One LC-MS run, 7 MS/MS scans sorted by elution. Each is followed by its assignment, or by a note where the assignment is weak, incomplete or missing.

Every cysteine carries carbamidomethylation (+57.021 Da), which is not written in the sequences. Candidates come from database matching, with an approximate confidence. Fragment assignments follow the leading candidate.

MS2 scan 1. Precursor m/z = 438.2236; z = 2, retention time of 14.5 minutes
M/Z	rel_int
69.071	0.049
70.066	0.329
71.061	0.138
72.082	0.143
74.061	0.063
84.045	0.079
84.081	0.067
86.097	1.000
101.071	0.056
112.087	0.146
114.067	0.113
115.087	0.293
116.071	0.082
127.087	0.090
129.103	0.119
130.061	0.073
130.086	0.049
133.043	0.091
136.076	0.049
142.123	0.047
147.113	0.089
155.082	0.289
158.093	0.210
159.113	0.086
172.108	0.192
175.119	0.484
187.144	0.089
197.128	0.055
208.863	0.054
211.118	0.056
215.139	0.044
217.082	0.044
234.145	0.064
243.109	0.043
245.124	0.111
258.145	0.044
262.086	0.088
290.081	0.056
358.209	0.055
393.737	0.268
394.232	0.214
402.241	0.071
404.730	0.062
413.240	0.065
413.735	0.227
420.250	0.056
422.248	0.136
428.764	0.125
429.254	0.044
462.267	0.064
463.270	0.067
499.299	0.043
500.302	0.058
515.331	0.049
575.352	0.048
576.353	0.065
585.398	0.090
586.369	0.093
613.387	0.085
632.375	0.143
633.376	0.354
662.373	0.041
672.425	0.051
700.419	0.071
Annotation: 86.097 = imm. L/I, 175.119 = y1, 158.093 = y1-NH3, 112.087 = imm. R-NH3, 72.082 = imm. V, 586.369 = y6, 133.043 = a1, 262.086 = a2, 84.045 = imm. E-H2O, 290.081 = b2, 358.209 = y7^2+, 515.331 = y5
What it could be:
- CEALAVGR | near certain
Mods: only the fixed ones
Protein: Ankyrin 2 (ANK2, A0ABI7Y0V4)
Species: Felis catus
Precursor neutral mass: 874.433 Da

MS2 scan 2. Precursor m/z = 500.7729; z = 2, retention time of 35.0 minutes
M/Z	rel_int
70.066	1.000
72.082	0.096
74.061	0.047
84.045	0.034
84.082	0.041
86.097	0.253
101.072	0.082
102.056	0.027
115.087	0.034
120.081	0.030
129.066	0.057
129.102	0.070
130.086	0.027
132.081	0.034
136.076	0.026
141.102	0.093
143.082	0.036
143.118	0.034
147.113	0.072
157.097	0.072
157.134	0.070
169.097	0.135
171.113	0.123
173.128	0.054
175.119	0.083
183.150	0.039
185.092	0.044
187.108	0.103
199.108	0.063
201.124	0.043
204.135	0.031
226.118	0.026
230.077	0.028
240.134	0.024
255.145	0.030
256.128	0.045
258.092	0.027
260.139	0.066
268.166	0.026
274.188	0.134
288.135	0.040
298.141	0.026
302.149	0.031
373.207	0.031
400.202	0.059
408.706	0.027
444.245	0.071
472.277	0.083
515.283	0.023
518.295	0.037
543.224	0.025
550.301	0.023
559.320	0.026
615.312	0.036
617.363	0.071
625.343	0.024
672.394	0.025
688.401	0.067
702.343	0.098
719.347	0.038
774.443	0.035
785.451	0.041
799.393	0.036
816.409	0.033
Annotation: 70.066 = imm. P, 72.082 = imm. V, 147.113 = y1, 444.245 = y4, 129.102 = y1-H2O, 260.139 = a2, 74.061 = a1, 84.082 = imm. K-NH3, 288.135 = b2, 84.045 = imm. E-H2O, 130.086 = y1-NH3, 102.056 = imm. E, 268.166 = internal-VAP, 298.141 = internal-PAE, 240.134 = internal-APA, 515.283 = y5
What it could be:
- TWVVAPAEK | very likely
Mods: none
Protein: Epidermal growth factor receptor pathway substrate 15 (EPS15, A0ABI7YZM7)
Species: Felis catus
Precursor neutral mass: 999.531 Da
Likely interfering peptide: DVPAVEITR [z=2] - 175.119 = y1, 518.295 = y4, 617.363 = y5, 688.401 = y6, 785.451 = y7

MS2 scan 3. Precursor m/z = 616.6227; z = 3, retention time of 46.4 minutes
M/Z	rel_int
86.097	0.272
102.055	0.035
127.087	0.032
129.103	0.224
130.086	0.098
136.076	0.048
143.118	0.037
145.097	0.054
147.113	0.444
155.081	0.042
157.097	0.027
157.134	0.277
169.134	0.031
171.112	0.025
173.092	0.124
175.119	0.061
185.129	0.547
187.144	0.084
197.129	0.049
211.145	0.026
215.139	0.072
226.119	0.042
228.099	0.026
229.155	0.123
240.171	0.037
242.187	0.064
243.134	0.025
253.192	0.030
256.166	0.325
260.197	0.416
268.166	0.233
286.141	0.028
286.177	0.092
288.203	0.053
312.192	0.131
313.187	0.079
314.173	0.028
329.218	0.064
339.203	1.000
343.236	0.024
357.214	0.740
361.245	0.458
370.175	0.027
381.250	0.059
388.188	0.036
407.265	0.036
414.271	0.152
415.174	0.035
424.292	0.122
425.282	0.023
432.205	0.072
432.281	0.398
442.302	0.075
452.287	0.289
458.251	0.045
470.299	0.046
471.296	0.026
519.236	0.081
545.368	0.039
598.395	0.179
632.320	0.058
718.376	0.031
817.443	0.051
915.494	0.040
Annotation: 86.097 = imm. L/I, 519.236 = y4, 432.205 = y3, 175.119 = y1, 632.320 = y5, 415.174 = y3-NH3, 102.055 = imm. E
What it could be:
- AGVESSPVADSSELSPCR | toss-up
Precursor neutral mass: 1846.846 Da

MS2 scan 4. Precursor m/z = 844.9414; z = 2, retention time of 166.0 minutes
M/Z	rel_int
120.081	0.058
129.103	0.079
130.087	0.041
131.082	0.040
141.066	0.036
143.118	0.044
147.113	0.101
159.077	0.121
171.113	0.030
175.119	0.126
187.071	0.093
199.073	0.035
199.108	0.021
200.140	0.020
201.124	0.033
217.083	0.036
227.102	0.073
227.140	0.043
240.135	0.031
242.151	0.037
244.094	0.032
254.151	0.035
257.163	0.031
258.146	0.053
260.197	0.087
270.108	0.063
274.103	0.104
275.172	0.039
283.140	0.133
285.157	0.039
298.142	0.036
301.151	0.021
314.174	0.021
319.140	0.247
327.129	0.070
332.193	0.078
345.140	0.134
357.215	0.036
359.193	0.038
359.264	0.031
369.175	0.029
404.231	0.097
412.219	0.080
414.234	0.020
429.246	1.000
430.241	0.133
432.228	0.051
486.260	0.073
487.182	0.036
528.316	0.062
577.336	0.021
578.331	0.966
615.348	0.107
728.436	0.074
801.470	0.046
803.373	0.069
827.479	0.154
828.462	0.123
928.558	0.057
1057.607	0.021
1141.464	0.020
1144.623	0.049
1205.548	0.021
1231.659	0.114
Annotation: 429.246 = y4, 345.140 = b4, 283.140 = internal-PGQ, 159.077 = b2, 1231.659 = y12, 615.348 = y6, 274.103 = internal-SEG, 147.113 = y1, 412.219 = y4-NH3, 129.103 = y1-H2O, 332.193 = y3, 728.436 = y7, 327.129 = b4-H2O, 270.108 = b3-H2O, 528.316 = y5, 928.558 = y9, 258.146 = y2-NH3, 1144.623 = y11, 130.087 = y1-NH3, 131.082 = a2, 275.172 = y2, 141.066 = b2-H2O, 254.151 = internal-VPG, 257.163 = y2-H2O, 1057.607 = y10
What it could be:
- ASEGISSESLLSVPGQK | near certain
Mods: none
Protein: RAVE complex protein Rav1 C-terminal domain-containing protein (DMXL2, A0ABI7ZRS9)
Species: Felis catus
Precursor neutral mass: 1687.868 Da

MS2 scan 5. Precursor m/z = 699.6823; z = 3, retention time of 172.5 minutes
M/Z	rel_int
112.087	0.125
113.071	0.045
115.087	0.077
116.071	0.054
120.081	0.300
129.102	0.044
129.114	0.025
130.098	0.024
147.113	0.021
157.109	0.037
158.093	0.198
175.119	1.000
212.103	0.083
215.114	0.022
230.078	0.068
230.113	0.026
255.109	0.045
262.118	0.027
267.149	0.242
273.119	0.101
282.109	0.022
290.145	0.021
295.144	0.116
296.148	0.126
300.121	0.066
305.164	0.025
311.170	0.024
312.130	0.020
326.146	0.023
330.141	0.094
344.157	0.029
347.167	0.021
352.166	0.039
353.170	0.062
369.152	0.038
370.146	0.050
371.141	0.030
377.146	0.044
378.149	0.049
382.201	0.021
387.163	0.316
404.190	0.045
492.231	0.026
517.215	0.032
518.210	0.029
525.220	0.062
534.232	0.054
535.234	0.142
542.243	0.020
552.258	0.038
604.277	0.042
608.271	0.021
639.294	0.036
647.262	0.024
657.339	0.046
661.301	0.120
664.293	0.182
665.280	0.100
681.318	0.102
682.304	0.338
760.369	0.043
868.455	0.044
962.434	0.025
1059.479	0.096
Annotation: 175.119 = y1, 158.093 = y1-NH3, 112.087 = imm. R-NH3, 661.301 = y8, 1059.479 = y12, 300.121 = internal-PSD, 868.455 = b9, 760.369 = y9, 604.277 = y7, 157.109 = y1-H2O, 129.114 = imm. R, 962.434 = y11, 311.170 = internal-PNV, 282.109 = internal-PSD-H2O
What it could be:
- IKTDGAAPNVAPSDVGGGGGSNR | very likely
Mods: none
Protein: Contactin-1 (CNTN1, A0ABI7YJX7)
Species: Felis catus
Precursor neutral mass: 2096.025 Da

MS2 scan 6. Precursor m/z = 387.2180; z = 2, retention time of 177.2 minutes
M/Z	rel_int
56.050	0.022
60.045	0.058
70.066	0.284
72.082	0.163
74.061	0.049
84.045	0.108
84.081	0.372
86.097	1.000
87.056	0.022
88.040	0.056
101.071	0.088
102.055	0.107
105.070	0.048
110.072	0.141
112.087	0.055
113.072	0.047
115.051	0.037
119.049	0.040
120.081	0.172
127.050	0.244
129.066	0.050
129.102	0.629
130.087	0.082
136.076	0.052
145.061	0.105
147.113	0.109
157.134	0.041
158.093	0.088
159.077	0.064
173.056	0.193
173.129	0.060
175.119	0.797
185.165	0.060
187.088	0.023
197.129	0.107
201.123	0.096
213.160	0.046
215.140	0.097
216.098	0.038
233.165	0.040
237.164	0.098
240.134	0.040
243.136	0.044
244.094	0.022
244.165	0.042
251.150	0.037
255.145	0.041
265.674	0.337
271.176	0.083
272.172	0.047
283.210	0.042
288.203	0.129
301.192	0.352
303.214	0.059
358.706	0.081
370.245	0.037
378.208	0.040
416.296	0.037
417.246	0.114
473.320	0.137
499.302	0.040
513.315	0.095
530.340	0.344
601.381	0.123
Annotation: 86.097 = imm. L/I, 175.119 = y1, 84.081 = imm. K-NH3, 301.192 = y6^2+, 530.340 = y5, 265.674 = y5^2+, 173.056 = b2, 473.320 = y4, 601.381 = y6, 145.061 = a2, 237.164 = y4^2+, 513.315 = y5-NH3, 158.093 = y1-NH3, 101.071 = internal-AG-CO, 358.706 = y7^2+, 303.214 = y2, 88.040 = imm. D, 112.087 = imm. R-NH3, 129.066 = internal-AG, 378.208 = prec-H2O^2+, 216.098 = a3, 416.296 = y3, 115.051 = internal-GG, 87.056 = internal-GG-CO, 244.094 = b3
What it could be:
- GDAGGLKR | near certain
Mods: none
Protein: Translocase of outer mitochondrial membrane 70 (TOMM70, A0ABI7X7H0)
Species: Felis catus
Precursor neutral mass: 772.421 Da

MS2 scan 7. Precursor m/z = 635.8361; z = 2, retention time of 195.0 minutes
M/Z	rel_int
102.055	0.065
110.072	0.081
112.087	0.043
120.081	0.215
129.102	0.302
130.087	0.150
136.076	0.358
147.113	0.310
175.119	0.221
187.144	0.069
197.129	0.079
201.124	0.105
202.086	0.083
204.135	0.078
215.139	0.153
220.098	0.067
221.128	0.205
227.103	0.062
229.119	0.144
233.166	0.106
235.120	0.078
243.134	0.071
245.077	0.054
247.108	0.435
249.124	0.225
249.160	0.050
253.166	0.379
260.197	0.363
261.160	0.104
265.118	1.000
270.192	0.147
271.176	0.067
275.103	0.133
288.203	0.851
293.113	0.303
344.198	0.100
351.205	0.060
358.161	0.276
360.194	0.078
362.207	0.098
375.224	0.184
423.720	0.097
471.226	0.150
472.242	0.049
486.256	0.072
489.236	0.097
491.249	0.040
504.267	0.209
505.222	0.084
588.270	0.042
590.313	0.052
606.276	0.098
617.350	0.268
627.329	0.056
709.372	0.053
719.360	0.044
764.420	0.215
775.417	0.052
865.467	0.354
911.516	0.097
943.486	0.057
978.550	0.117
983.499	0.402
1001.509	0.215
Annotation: 147.113 = y1, 129.102 = y1-H2O, 120.081 = imm. F, 130.087 = y1-NH3, 229.119 = b2, 201.124 = a2, 423.720 = y7^2+, 110.072 = imm. H, 204.135 = y2, 351.205 = y3, 943.486 = y8, 627.329 = prec-NH3^2+, 709.372 = y6, 472.242 = y8^2+
What it could be:
- LDVPHNLMFGK | very likely
Mods: none
Protein: CD166 antigen (ALCAM, A0ABI7X3W5)
Species: Felis catus
Precursor neutral mass: 1269.658 Da

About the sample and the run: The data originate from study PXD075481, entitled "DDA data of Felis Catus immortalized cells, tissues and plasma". The sample was sourced from Felis catus. The sample: material: brain tissue; health: healthy. Proteins were digested with trypsin. The fragmentation method was HCD, and the measurements were made on Q Exactive HF.